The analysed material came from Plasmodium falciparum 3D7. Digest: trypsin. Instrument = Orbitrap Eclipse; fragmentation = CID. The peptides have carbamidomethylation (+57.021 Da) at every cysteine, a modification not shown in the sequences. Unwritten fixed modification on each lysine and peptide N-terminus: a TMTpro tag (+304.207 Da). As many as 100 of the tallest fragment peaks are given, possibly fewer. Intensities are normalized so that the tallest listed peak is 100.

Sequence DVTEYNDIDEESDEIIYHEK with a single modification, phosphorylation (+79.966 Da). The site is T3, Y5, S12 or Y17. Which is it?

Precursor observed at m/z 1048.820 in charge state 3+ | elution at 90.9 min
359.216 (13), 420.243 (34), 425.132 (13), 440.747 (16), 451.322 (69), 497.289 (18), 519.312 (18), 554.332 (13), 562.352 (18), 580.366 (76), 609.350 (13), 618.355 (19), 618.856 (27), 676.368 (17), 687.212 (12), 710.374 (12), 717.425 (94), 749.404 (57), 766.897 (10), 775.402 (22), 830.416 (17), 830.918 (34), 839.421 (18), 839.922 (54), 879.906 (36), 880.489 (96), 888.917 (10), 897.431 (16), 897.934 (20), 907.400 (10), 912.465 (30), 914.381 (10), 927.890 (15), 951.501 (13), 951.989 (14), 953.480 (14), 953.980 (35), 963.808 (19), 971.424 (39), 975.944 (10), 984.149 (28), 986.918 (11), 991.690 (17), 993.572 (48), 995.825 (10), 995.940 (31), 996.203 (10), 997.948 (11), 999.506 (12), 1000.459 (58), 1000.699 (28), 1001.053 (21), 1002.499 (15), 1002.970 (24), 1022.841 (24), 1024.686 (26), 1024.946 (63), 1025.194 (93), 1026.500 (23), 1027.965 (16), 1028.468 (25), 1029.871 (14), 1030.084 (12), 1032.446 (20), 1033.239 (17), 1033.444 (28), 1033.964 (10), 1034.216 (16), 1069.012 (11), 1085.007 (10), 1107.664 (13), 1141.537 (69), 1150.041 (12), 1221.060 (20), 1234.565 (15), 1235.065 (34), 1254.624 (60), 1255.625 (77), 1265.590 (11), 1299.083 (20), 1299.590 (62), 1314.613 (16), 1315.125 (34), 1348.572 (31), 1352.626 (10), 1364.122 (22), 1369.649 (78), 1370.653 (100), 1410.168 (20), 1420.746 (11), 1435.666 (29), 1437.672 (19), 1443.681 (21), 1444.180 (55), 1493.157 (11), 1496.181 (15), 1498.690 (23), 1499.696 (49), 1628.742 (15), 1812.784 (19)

S12 accounts for y7(2+) at 618.355, y4 at 880.489 and y5 at 993.572, which Y17 cannot do. Modification at S12 explains b7 at 1141.537, b8 at 1254.624 and b9 at 1369.649; modification at Y5 does not. S12 fits b7 at 1141.537, b8 at 1254.624 and b9 at 1369.649; the alternative, T3, fails to. The modification sits at S12, so the peptide is DVTEYNDIDEES(+79.97)DEIIYHEK.

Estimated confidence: 0.99
Fragment matches: 359.22 (y3(2+)) | 420.24 (b1) | 440.75 (y4(2+)) | 451.32 (y1) | 497.29 (y5(2+)) | 519.31 (b2) | 562.35 (y2-H2O) | 580.37 (y2) | 609.35 (y7-H2O(2+)) | 618.36 (y7(2+)) | 618.86 (y7(2+) isotope) | 710.37 (y9-H3PO4(2+)) | 717.43 (y3) | 749.40 (b4) | 839.42 (y11-H3PO4(2+)) | 880.49 (y4) | 912.47 (b5) | 953.48 (y13-H3PO4(2+)) | 993.57 (y5) | 1141.54 (b7) | 1254.62 (b8) | 1255.63 (b8 isotope) | 1352.63 (b9-NH3) | 1369.65 (b9) | 1370.65 (b9 isotope) | 1498.69 (b10)